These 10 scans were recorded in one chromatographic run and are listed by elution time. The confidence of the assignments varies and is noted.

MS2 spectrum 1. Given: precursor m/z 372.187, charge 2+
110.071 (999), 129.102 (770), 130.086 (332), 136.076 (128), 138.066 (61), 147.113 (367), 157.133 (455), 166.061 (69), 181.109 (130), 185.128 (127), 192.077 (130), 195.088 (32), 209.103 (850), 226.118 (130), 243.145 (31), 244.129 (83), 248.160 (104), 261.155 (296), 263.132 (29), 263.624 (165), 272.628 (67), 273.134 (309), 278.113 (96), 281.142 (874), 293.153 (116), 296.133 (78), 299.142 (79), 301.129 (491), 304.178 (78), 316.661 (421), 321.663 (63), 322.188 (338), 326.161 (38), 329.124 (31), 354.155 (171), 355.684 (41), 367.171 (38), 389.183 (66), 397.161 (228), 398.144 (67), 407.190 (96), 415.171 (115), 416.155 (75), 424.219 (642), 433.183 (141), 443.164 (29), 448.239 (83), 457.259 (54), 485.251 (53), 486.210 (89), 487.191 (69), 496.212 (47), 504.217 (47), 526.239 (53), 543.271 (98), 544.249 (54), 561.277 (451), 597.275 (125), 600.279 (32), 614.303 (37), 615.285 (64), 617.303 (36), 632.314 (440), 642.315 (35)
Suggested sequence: TGHAETK
Match confidence: leaning, 80%
Assignments:
110.071 999 imm H
129.102 770 y1-18
130.086 332 y1-17
136.076 128 n/a
138.066 61 n/a
147.113 367 y1
157.133 455 n/a
166.061 69 n/a
181.109 130 n/a
185.128 127 n/a
192.077 130 n/a
195.088 32 n/a
209.103 850 n/a
226.118 130 n/a
243.145 31 n/a
244.129 83 n/a
248.160 104 y2
261.155 296 n/a
263.132 29 n/a
263.624 165 n/a
272.628 67 n/a
273.134 309 n/a
278.113 96 n/a
281.142 874 n/a
293.153 116 y5(2+)
296.133 78 b3
299.142 79 n/a
301.129 491 n/a
304.178 78 n/a
316.661 421 n/a
321.663 63 y6(2+)
322.188 338 n/a
326.161 38 n/a
329.124 31 n/a
354.155 171 n/a
355.684 41 n/a
367.171 38 b4
389.183 66 n/a
397.161 228 n/a
398.144 67 n/a
407.190 96 n/a
415.171 115 n/a
416.155 75 n/a
424.219 642 n/a
433.183 141 n/a
443.164 29 n/a
448.239 83 y4
457.259 54 n/a
485.251 53 n/a
486.210 89 n/a
487.191 69 n/a
496.212 47 b5
504.217 47 n/a
526.239 53 n/a
543.271 98 n/a
544.249 54 n/a
561.277 451 n/a
597.275 125 n/a
600.279 32 n/a
614.303 37 n/a
615.285 64 n/a
617.303 36 n/a
632.314 440 n/a
642.315 35 y6

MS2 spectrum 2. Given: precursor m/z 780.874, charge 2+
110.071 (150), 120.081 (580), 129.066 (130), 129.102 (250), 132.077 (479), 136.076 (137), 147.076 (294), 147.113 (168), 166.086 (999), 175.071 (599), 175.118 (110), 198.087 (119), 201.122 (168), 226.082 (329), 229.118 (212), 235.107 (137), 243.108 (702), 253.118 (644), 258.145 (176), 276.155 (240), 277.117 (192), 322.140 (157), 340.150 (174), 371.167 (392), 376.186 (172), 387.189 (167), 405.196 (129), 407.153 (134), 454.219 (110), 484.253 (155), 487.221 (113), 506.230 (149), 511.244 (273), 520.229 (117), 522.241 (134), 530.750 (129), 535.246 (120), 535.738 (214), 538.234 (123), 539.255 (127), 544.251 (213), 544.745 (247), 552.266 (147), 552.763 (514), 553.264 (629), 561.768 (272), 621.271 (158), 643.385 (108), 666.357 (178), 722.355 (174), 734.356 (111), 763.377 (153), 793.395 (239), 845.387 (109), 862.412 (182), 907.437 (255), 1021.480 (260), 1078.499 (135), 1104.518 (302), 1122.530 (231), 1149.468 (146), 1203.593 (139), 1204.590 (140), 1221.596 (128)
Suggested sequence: NQQITHANNTVSSF
Match confidence: confident, 99%
Calculated mass: 1559.7328 Da
Taxon: Mus musculus
Assignments:
110.071 150 imm H
120.081 580 imm F
129.066 130 n/a
129.102 250 n/a
132.077 479 n/a
136.076 137 n/a
147.076 294 internal SS-28
147.113 168 n/a
166.086 999 y1
175.071 599 internal SS
175.118 110 n/a
198.087 119 n/a
201.122 168 internal TV
226.082 329 b2-17
229.118 212 n/a
235.107 137 y2-18
243.108 702 b2
253.118 644 y2
258.145 176 n/a
276.155 240 n/a
277.117 192 n/a
322.140 157 y3-18
340.150 174 y3
371.167 392 b3
376.186 172 n/a
387.189 167 n/a
405.196 129 n/a
407.153 134 n/a
454.219 110 b8(2+)
484.253 155 b4
487.221 113 n/a
506.230 149 n/a
511.244 273 b9(2+)
520.229 117 n/a
522.241 134 n/a
530.750 129 n/a
535.246 120 n/a
535.738 214 n/a
538.234 123 n/a
539.255 127 y10(2+)
544.251 213 n/a
544.745 247 n/a
552.266 147 n/a
552.763 514 b10-18(2+)
553.264 629 b10-18(2+) 13C
561.768 272 b10(2+)
621.271 158 n/a
643.385 108 n/a
666.357 178 n/a
722.355 174 b6
734.356 111 n/a
763.377 153 n/a
793.395 239 b7
845.387 109 n/a
862.412 182 n/a
907.437 255 b8
1021.480 260 b9
1078.499 135 n/a
1104.518 302 b10-18
1122.530 231 b10
1149.468 146 n/a
1203.593 139 b11-18
1204.590 140 b11-18 13C
1221.596 128 b11

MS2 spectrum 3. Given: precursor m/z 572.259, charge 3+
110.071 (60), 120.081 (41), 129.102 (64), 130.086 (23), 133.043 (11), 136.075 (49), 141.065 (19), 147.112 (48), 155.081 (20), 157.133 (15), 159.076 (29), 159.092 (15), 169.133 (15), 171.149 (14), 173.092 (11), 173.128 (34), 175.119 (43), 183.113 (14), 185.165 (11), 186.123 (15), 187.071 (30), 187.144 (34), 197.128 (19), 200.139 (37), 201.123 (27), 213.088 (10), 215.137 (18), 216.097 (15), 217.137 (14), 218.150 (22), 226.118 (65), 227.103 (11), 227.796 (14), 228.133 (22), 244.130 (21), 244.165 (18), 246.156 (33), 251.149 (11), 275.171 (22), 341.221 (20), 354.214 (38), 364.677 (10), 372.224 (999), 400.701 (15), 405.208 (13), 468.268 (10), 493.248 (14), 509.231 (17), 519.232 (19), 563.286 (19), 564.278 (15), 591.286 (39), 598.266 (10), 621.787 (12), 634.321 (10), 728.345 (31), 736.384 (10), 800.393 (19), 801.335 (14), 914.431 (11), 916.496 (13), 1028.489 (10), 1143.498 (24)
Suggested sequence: ADATNVNN[+0.9840]WHWTER
Match confidence: tentative, 50%
Next best: ADATNVN[+0.9840]NWHWTER - doubtful, 35%
These differ only in where the modification sits.
Taxon: Mus musculus
Assignments (first sequence):
110.071 60 imm H
120.081 41 n/a
129.102 64 n/a
130.086 23 n/a
133.043 11 n/a
136.075 49 n/a
141.065 19 n/a
147.112 48 n/a
155.081 20 n/a
157.133 15 n/a
159.076 29 a2
159.092 15 imm W
169.133 15 n/a
171.149 14 n/a
173.092 11 n/a
173.128 34 n/a
175.119 43 y1
183.113 14 n/a
185.165 11 n/a
186.123 15 n/a
187.071 30 b2
187.144 34 n/a
197.128 19 n/a
200.139 37 n/a
201.123 27 n/a
213.088 10 n/a
215.137 18 n/a
216.097 15 n/a
217.137 14 n/a
218.150 22 n/a
226.118 65 n/a
227.103 11 n/a
227.796 14 n/a
228.133 22 n/a
244.130 21 n/a
244.165 18 n/a
246.156 33 n/a
251.149 11 n/a
275.171 22 n/a
341.221 20 n/a
354.214 38 n/a
364.677 10 y5(2+)
372.224 999 n/a
400.701 15 n/a
405.208 13 y3
468.268 10 n/a
493.248 14 n/a
509.231 17 n/a
519.232 19 n/a
563.286 19 n/a
564.278 15 n/a
591.286 39 y4
598.266 10 n/a
621.787 12 y9(2+)
634.321 10 n/a
728.345 31 y5
736.384 10 n/a
800.393 19 n/a
801.335 14 b8
914.431 11 y6
916.496 13 n/a
1028.489 10 n/a
1143.498 24 y8

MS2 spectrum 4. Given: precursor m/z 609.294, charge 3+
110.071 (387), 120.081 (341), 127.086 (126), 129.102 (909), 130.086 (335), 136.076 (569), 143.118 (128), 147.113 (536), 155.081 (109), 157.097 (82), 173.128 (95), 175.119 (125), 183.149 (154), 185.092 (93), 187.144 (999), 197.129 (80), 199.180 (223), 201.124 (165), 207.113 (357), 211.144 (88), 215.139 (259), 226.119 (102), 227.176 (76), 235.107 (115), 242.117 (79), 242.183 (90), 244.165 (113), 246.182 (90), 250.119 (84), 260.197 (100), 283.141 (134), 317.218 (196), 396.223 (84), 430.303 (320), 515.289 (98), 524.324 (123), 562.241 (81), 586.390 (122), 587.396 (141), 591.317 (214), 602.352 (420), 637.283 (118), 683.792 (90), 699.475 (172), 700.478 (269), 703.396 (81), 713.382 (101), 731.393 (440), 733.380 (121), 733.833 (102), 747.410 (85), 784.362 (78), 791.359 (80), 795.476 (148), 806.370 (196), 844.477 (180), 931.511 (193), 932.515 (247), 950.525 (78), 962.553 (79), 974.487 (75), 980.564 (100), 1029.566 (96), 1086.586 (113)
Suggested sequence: TITLEVEPSDTIENVK, carrying a calcium ion in place of two protons (+37.947 Da) at an undetermined site
Match confidence: tentative, 40%
Assignments:
110.071 387 n/a
120.081 341 n/a
127.086 126 n/a
129.102 909 y1-18
130.086 335 y1-17
136.076 569 n/a
143.118 128 n/a
147.113 536 y1
155.081 109 n/a
157.097 82 n/a
173.128 95 n/a
175.119 125 n/a
183.149 154 n/a
185.092 93 n/a
187.144 999 a2
197.129 80 b2-18
199.180 223 n/a
201.124 165 n/a
207.113 357 n/a
211.144 88 n/a
215.139 259 b2
226.119 102 n/a
227.176 76 n/a
235.107 115 n/a
242.117 79 n/a
242.183 90 n/a
244.165 113 n/a
246.182 90 y2
250.119 84 n/a
260.197 100 n/a
283.141 134 n/a
317.218 196 n/a
396.223 84 n/a
430.303 320 n/a
515.289 98 n/a
524.324 123 n/a
562.241 81 n/a
586.390 122 n/a
587.396 141 n/a
591.317 214 n/a
602.352 420 y5
637.283 118 n/a
683.792 90 n/a
699.475 172 n/a
700.478 269 n/a
703.396 81 y6
713.382 101 n/a
731.393 440 n/a
733.380 121 n/a
733.833 102 n/a
747.410 85 n/a
784.362 78 n/a
791.359 80 n/a
795.476 148 n/a
806.370 196 y14(2+)
844.477 180 n/a
931.511 193 n/a
932.515 247 n/a
950.525 78 n/a
962.553 79 n/a
974.487 75 n/a
980.564 100 n/a
1029.566 96 n/a
1086.586 113 n/a

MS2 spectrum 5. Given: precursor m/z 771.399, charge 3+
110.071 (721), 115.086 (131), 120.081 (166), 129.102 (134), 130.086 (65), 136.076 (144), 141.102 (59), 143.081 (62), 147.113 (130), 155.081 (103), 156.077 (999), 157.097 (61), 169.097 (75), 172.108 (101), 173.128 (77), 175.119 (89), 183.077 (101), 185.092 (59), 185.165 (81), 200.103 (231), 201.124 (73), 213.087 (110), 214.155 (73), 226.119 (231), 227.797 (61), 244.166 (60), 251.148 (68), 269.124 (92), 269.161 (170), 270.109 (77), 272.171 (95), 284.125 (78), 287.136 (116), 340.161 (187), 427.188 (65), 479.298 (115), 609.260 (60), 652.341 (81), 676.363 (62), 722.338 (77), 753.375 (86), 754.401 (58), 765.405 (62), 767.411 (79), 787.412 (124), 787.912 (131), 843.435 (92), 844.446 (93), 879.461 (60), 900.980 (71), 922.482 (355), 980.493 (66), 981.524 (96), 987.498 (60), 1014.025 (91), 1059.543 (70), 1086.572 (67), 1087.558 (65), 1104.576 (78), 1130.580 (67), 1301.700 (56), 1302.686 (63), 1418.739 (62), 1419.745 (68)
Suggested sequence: QASPQNLGSSGLLHPQMSPLLH
Match confidence: fairly confident, 90%
Calculated mass: 2311.1743 Da
Taxon: Mus musculus
Assignments:
110.071 721 imm H
115.086 131 n/a
120.081 166 n/a
129.102 134 n/a
130.086 65 n/a
136.076 144 n/a
141.102 59 n/a
143.081 62 n/a
147.113 130 n/a
155.081 103 n/a
156.077 999 y1
157.097 61 internal SP-28
169.097 75 n/a
172.108 101 a2
173.128 77 n/a
175.119 89 n/a
183.077 101 b2-17
185.092 59 internal SP
185.165 81 n/a
200.103 231 b2
201.124 73 n/a
213.087 110 n/a
214.155 73 n/a
226.119 231 internal PQ
227.797 61 n/a
244.166 60 n/a
251.148 68 y2-18
269.124 92 b3-18
269.161 170 y2
270.109 77 b3-17
272.171 95 n/a
284.125 78 n/a
287.136 116 b3
340.161 187 internal PQN
427.188 65 n/a
479.298 115 y4
609.260 60 b6-17
652.341 81 n/a
676.363 62 n/a
722.338 77 n/a
753.375 86 n/a
754.401 58 n/a
765.405 62 n/a
767.411 79 n/a
787.412 124 y15(2+)
787.912 131 y15(2+) 13C
843.435 92 n/a
844.446 93 n/a
879.461 60 n/a
900.980 71 y17(2+)
922.482 355 y8
980.493 66 n/a
981.524 96 n/a
987.498 60 n/a
1014.025 91 n/a
1059.543 70 y9
1086.572 67 n/a
1087.558 65 n/a
1104.576 78 n/a
1130.580 67 n/a
1301.700 56 n/a
1302.686 63 n/a
1418.739 62 n/a
1419.745 68 n/a

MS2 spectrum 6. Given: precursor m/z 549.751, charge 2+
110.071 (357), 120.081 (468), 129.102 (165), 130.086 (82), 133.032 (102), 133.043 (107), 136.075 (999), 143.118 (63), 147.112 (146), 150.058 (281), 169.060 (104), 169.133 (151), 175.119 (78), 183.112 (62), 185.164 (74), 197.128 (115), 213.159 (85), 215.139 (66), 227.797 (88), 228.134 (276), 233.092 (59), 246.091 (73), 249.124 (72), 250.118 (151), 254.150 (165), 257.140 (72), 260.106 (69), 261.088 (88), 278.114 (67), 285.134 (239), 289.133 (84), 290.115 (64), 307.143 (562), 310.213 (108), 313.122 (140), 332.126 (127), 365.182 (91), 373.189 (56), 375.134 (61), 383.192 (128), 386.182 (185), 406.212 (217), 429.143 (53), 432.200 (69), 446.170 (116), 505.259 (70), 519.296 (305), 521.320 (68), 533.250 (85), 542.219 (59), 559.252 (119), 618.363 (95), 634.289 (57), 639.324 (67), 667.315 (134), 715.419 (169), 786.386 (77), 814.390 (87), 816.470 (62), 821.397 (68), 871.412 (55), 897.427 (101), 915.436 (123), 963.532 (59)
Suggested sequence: LNMEAINYM
Match confidence: tentative, 55%
Assignments:
110.071 357 n/a
120.081 468 n/a
129.102 165 n/a
130.086 82 n/a
133.032 102 n/a
133.043 107 n/a
136.075 999 imm Y
143.118 63 n/a
147.112 146 n/a
150.058 281 y1
169.060 104 n/a
169.133 151 n/a
175.119 78 n/a
183.112 62 n/a
185.164 74 n/a
197.128 115 n/a
213.159 85 n/a
215.139 66 n/a
227.797 88 n/a
228.134 276 b2
233.092 59 n/a
246.091 73 n/a
249.124 72 n/a
250.118 151 n/a
254.150 165 n/a
257.140 72 n/a
260.106 69 n/a
261.088 88 n/a
278.114 67 n/a
285.134 239 n/a
289.133 84 n/a
290.115 64 n/a
307.143 562 n/a
310.213 108 n/a
313.122 140 y2
332.126 127 internal MEA
365.182 91 n/a
373.189 56 n/a
375.134 61 internal NME
383.192 128 n/a
386.182 185 n/a
406.212 217 n/a
429.143 53 n/a
432.200 69 n/a
446.170 116 internal NMEA
505.259 70 n/a
519.296 305 n/a
521.320 68 n/a
533.250 85 n/a
542.219 59 b5-17
559.252 119 b5
618.363 95 n/a
634.289 57 n/a
639.324 67 n/a
667.315 134 n/a
715.419 169 n/a
786.386 77 b7
814.390 87 n/a
816.470 62 n/a
821.397 68 n/a
871.412 55 n/a
897.427 101 n/a
915.436 123 n/a
963.532 59 n/a

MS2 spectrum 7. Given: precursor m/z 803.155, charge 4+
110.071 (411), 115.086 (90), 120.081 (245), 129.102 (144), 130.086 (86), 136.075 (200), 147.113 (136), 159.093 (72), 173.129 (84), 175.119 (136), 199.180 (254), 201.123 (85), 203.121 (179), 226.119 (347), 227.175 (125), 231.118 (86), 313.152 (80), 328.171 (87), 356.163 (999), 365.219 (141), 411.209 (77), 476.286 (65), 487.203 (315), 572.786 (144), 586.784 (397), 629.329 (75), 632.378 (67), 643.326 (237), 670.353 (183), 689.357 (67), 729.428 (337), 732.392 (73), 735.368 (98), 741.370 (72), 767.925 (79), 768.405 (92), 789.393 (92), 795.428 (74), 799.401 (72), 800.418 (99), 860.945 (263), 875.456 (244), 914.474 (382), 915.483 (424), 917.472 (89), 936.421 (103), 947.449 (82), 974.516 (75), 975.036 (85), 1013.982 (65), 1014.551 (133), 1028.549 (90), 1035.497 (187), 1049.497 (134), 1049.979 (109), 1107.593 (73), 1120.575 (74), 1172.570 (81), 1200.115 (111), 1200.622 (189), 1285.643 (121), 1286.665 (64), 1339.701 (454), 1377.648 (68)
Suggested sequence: C[+39.9949]IVMVPQWGTHQTVHLPSQLPQHEYLK
Match confidence: tentative, 40%
Assignments:
110.071 411 imm H
115.086 90 n/a
120.081 245 n/a
129.102 144 y1-18
130.086 86 y1-17
136.075 200 imm Y
147.113 136 y1
159.093 72 imm W
173.129 84 n/a
175.119 136 n/a
199.180 254 n/a
201.123 85 n/a
203.121 179 n/a
226.119 347 n/a
227.175 125 n/a
231.118 86 n/a
313.152 80 internal PSQ
328.171 87 a3
356.163 999 b3
365.219 141 n/a
411.209 77 n/a
476.286 65 n/a
487.203 315 b4
572.786 144 n/a
586.784 397 n/a
629.329 75 n/a
632.378 67 n/a
643.326 237 n/a
670.353 183 y11(2+)
689.357 67 y5
729.428 337 n/a
732.392 73 n/a
735.368 98 n/a
741.370 72 n/a
767.925 79 n/a
768.405 92 n/a
789.393 92 n/a
795.428 74 y13(2+)
799.401 72 y6-18
800.418 99 y20(3+)
860.945 263 n/a
875.456 244 y22(3+)
914.474 382 y7
915.483 424 y7 13C
917.472 89 n/a
936.421 103 n/a
947.449 82 n/a
974.516 75 n/a
975.036 85 n/a
1013.982 65 n/a
1014.551 133 n/a
1028.549 90 n/a
1035.497 187 n/a
1049.497 134 n/a
1049.979 109 n/a
1107.593 73 n/a
1120.575 74 n/a
1172.570 81 n/a
1200.115 111 y20(2+)
1200.622 189 y20(2+) 13C
1285.643 121 n/a
1286.665 64 n/a
1339.701 454 y11
1377.648 68 n/a

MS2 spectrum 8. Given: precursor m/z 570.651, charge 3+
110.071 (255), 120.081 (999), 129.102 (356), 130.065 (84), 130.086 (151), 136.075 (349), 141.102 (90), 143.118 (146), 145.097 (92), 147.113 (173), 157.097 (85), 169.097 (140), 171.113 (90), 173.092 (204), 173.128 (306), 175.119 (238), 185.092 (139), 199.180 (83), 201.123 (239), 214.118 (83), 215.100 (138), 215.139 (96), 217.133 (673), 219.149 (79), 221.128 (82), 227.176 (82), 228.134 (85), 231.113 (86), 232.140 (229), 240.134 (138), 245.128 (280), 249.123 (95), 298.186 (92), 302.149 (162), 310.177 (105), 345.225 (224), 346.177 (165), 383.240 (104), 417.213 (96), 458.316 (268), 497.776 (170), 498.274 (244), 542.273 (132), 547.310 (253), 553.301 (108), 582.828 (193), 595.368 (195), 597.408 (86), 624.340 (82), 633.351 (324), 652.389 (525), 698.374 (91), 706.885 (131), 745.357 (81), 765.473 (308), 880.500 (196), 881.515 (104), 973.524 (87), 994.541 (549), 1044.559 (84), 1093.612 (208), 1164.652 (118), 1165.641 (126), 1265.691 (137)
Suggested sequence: ISPFTAVNDLGHLLGR
Match confidence: confident, 99%
Calculated mass: 1708.9261 Da
Taxon: Mus musculus
Assignments:
110.071 255 imm H
120.081 999 imm F
129.102 356 n/a
130.065 84 n/a
130.086 151 n/a
136.075 349 n/a
141.102 90 n/a
143.118 146 internal AV-28
145.097 92 internal TA-28
147.113 173 n/a
157.097 85 internal SP-28
169.097 140 n/a
171.113 90 internal AV
173.092 204 internal TA
173.128 306 a2
175.119 238 y1
185.092 139 internal SP
199.180 83 internal LL-28
201.123 239 b2
214.118 83 internal VN
215.100 138 n/a
215.139 96 n/a
217.133 673 internal PF-28
219.149 79 n/a
221.128 82 internal FT-28
227.176 82 internal LL
228.134 85 n/a
231.113 86 internal FT-18
232.140 229 y2
240.134 138 n/a
245.128 280 internal PF
249.123 95 internal FT
298.186 92 y5(2+)
302.149 162 n/a
310.177 105 n/a
345.225 224 y3
346.177 165 internal PFT
383.240 104 y7(2+)
417.213 96 internal PFTA
458.316 268 n/a
497.776 170 y9(2+)
498.274 244 n/a
542.273 132 n/a
547.310 253 y10(2+)
553.301 108 n/a
582.828 193 y11(2+)
595.368 195 y5
597.408 86 n/a
624.340 82 y12-18(2+)
633.351 324 y12(2+)
652.389 525 y6
698.374 91 n/a
706.885 131 y13(2+)
745.357 81 n/a
765.473 308 y7
880.500 196 y8
881.515 104 n/a
973.524 87 n/a
994.541 549 y9
1044.559 84 n/a
1093.612 208 y10
1164.652 118 y11
1165.641 126 n/a
1265.691 137 y12

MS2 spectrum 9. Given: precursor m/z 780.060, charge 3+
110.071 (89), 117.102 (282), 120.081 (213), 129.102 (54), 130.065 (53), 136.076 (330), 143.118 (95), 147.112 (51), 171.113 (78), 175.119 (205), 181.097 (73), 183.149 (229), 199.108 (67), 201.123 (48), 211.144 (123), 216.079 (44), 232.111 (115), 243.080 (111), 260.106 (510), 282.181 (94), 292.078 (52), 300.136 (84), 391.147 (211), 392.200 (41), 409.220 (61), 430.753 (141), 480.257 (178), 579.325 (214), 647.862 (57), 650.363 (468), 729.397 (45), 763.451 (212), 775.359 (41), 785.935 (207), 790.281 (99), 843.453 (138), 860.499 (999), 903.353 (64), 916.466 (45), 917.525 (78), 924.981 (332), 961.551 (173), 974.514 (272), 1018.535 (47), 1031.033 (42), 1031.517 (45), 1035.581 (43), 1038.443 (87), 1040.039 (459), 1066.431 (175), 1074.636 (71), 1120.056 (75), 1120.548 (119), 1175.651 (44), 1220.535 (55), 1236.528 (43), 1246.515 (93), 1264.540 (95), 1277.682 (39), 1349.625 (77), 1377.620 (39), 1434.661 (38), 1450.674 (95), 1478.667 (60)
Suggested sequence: VC[+57.0215]MVYDLYPTLTPLAVAYAR, carrying a sodium ion in place of a proton (+21.982 Da) at an undetermined site
Match confidence: fairly confident, 90%
Taxon: Mus musculus
Assignments:
110.071 89 n/a
117.102 282 n/a
120.081 213 n/a
129.102 54 n/a
130.065 53 n/a
136.076 330 imm Y
143.118 95 internal AV-28
147.112 51 n/a
171.113 78 internal AV
175.119 205 y1
181.097 73 internal PT-18
183.149 229 internal PL-28
199.108 67 internal PT
201.123 48 n/a
211.144 123 internal PL
216.079 44 n/a
232.111 115 a2
243.080 111 n/a
260.106 510 b2
282.181 94 internal PLA
292.078 52 internal C[+57.0215]M
300.136 84 n/a
391.147 211 b3
392.200 41 n/a
409.220 61 y3
430.753 141 y8(2+)
480.257 178 y4
579.325 214 y5
647.862 57 n/a
650.363 468 y6
729.397 45 n/a
763.451 212 y7
775.359 41 n/a
785.935 207 n/a
790.281 99 b6
843.453 138 y15(2+)
860.499 999 y8
903.353 64 n/a
916.466 45 y16-17(2+)
917.525 78 n/a
924.981 332 y16(2+)
961.551 173 y9
974.514 272 y17(2+)
1018.535 47 n/a
1031.033 42 y18-18(2+)
1031.517 45 y18-17(2+)
1035.581 43 n/a
1038.443 87 a8
1040.039 459 y18(2+)
1066.431 175 b8
1074.636 71 y10
1120.056 75 y19(2+)
1120.548 119 n/a
1175.651 44 n/a
1220.535 55 n/a
1236.528 43 n/a
1246.515 93 b10-18
1264.540 95 b10
1277.682 39 n/a
1349.625 77 a11
1377.620 39 b11
1434.661 38 n/a
1450.674 95 a12
1478.667 60 b12

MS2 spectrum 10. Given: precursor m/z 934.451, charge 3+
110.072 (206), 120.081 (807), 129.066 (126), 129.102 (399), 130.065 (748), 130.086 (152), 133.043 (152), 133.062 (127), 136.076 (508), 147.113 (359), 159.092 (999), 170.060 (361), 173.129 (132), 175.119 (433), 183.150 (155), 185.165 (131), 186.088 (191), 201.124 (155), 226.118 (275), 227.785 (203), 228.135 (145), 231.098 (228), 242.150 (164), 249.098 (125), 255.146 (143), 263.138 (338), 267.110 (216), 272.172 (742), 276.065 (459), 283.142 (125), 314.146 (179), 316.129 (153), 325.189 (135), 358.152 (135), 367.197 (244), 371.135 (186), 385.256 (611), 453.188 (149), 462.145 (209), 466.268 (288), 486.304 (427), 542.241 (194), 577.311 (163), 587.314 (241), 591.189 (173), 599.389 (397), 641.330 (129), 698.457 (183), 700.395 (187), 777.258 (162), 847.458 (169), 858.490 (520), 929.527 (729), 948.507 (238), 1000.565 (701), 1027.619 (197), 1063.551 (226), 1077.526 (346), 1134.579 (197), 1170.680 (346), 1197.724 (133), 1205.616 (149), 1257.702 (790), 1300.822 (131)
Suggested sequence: DC[+57.0215]WEEGPQLNNSISGLAAC[+57.0215]VLTLPR as its M+1 isotope
Match confidence: fairly confident, 90%
Calculated mass: 2799.3320 Da
Taxon: Mus musculus
Assignments:
110.072 206 n/a
120.081 807 n/a
129.066 126 n/a
129.102 399 n/a
130.065 748 n/a
130.086 152 n/a
133.043 152 imm C(cam)
133.062 127 n/a
136.076 508 n/a
147.113 359 n/a
159.092 999 imm W
170.060 361 n/a
173.129 132 internal SI-28
175.119 433 y1
183.150 155 n/a
185.165 131 n/a
186.088 191 n/a
201.124 155 internal SI
226.118 275 internal PQ
227.785 203 n/a
228.135 145 internal LN
231.098 228 n/a
242.150 164 internal QL
249.098 125 n/a
255.146 143 y2-17
263.138 338 n/a
267.110 216 n/a
272.172 742 y2
276.065 459 b2
283.142 125 internal GPQ
314.146 179 n/a
316.129 153 internal WE
325.189 135 n/a
358.152 135 n/a
367.197 244 n/a
371.135 186 n/a
385.256 611 y3
453.188 149 n/a
462.145 209 b3
466.268 288 n/a
486.304 427 y4
542.241 194 n/a
577.311 163 n/a
587.314 241 n/a
591.189 173 b4
599.389 397 y5
641.330 129 n/a
698.457 183 y6
700.395 187 n/a
777.258 162 b6
847.458 169 n/a
858.490 520 y7
929.527 729 y8
948.507 238 n/a
1000.565 701 y9
1027.619 197 n/a
1063.551 226 n/a
1077.526 346 n/a
1134.579 197 n/a
1170.680 346 y11
1197.724 133 n/a
1205.616 149 n/a
1257.702 790 y12
1300.822 131 n/a

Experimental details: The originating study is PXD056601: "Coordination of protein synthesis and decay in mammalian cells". Sample origin: Mus musculus. Enzyme: trypsin. The mass spectrometer used was Orbitrap Exploris 480, with HCD as the fragmentation method.